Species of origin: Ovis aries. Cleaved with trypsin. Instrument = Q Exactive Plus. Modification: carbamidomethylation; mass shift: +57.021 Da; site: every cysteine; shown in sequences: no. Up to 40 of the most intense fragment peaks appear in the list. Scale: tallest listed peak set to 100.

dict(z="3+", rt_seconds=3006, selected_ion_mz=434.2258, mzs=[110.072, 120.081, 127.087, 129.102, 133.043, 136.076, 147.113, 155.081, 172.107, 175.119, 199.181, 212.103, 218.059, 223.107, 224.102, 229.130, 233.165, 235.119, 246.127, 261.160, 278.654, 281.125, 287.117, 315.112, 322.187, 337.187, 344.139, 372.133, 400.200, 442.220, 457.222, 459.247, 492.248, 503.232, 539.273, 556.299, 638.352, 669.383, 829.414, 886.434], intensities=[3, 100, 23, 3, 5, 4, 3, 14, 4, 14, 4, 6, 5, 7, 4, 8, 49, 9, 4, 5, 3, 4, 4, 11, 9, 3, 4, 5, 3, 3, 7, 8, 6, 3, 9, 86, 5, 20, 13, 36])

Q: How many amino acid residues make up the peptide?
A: Residue count: 11.

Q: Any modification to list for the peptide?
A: No modifications to list.

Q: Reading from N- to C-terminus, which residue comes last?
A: Arginine, symbol R.

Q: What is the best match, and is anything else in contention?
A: FIGPGCLPHFR, high, 99%

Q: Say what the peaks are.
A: [(120.081, "imm(F)"), (556.299, "y4"), (233.165, "a2"), (886.434, "y7"), (127.087, "internal GP-CO"), (669.383, "y5"), (155.081, "internal GP"), (175.119, "y1"), (829.414, "y6"), (315.112, "internal PGC"), (539.273, "y4-NH3"), (235.119, "internal PH"), (322.187, "y2"), (459.247, "y3"), (212.103, "internal GPG"), (492.248, "y8^2"), (372.133, "internal GPGC"), (261.160, "b2"), (133.043, "imm(C(cam))"), (218.059, "internal GC"), (110.072, "imm(H)"), (278.654, "y4^2"), (442.220, "y3-NH3")]

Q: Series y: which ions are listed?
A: y1, y2, y3, y4, y5, y6, y7 and y8.